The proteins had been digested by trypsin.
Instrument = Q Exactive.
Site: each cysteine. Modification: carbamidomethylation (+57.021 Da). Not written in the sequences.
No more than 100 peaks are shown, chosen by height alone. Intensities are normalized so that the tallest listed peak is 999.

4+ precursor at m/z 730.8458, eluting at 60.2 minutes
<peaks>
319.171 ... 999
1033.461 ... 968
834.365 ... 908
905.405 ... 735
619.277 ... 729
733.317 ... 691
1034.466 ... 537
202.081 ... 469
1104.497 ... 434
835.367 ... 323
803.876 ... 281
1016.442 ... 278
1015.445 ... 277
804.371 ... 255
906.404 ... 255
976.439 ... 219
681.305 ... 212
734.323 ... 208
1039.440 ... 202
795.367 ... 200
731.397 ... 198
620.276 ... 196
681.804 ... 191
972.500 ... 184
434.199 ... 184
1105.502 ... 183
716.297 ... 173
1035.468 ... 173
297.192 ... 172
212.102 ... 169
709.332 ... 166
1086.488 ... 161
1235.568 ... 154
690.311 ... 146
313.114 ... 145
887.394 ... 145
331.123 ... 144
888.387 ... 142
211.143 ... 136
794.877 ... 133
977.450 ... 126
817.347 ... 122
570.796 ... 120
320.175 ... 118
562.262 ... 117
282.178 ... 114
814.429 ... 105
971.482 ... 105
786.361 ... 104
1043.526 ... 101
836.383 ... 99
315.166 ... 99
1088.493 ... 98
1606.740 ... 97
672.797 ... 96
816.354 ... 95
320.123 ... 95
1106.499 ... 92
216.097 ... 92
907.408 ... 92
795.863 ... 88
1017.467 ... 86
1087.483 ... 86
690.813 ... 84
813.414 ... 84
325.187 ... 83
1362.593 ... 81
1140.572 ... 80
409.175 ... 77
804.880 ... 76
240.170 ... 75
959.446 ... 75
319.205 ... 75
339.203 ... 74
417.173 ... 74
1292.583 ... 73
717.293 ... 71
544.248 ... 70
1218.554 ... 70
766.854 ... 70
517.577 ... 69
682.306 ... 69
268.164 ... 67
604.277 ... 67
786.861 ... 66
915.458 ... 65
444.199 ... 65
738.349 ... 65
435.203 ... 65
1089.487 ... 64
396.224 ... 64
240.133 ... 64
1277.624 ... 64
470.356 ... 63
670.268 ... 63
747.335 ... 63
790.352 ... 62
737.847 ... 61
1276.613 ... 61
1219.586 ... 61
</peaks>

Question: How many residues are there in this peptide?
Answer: 31 residues.

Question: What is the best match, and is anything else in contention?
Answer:
  NSEGDLAQHSPVGSLGGPIAGAATNGQDGSR [firm, 99%]

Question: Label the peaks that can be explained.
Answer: 319.171 [y3]; 434.199 [y4]; 619.277 [y6]; 733.317 [y7]; 834.365 [y8]; 905.405 [y9]; 976.439 [y10]; 1033.461 [y11]; 1104.497 [y12]; 202.081 [b2]; 331.123 [b3]; 1039.440 [b10]; 1235.568 [b12]; 1292.583 [b13]; 690.311 [b14++]; 1606.740 [b17]; 803.876 [b17++]; 417.173 [y4-NH3]; 544.248 [y5-H2O]; 716.297 [y7-NH3]; 816.354 [y8-H2O]; 817.347 [y8-NH3]; 409.175 [y8-NH3++]; 887.394 [y9-H2O]; 444.199 [y9-H2O++]; 1015.445 [y11-H2O]; 1016.442 [y11-NH3]; 1086.488 [y12-H2O]; 313.114 [b3-H2O]; 670.268 [b7-NH3]; 1362.593 [b14-NH3]; 681.305 [b14-H2O++]; 737.847 [b15-H2O++]; 766.854 [b16-NH3++]; 795.367 [b17-NH3++]; 211.143 [int(PI)]; 212.102 [int(GGP)]; 216.097 [int(TN)]; 268.164 [int(GPI)]; 282.178 [int(PIA)]; 315.166 [int(GSLG)]; 325.187 [int(LGGP)]; 339.203 [int(GPIA)]; 320.175 [y3 13C]; 435.203 [y4 13C]; 620.276 [y6 13C]; 681.804 [b14-H2O++ 13C]; 682.306 [b14-H2O++ 13C2]; 690.813 [b14++ 13C]; 734.323 [y7 13C]; 738.349 [b15-H2O++ 13C]; 795.863 [b17-NH3++ 13C]; 804.371 [b17++ 13C]; 804.880 [b17++ 13C2]; 835.367 [y8 13C]; 906.404 [y9 13C]; 907.408 [y9 13C2]; 977.450 [y10 13C]; 1034.466 [y11 13C]; 1035.468 [y11 13C2]; 1087.483 [y12-H2O 13C]; 1088.493 [y12-H2O 13C2]; 1089.487 [y12-H2O 13C3]; 1105.502 [y12 13C]; 1106.499 [y12 13C2]

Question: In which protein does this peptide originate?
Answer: Alginate export domain-containing protein (NITMOv2_4425, A0A0K2GIM6), residues 263 to 293.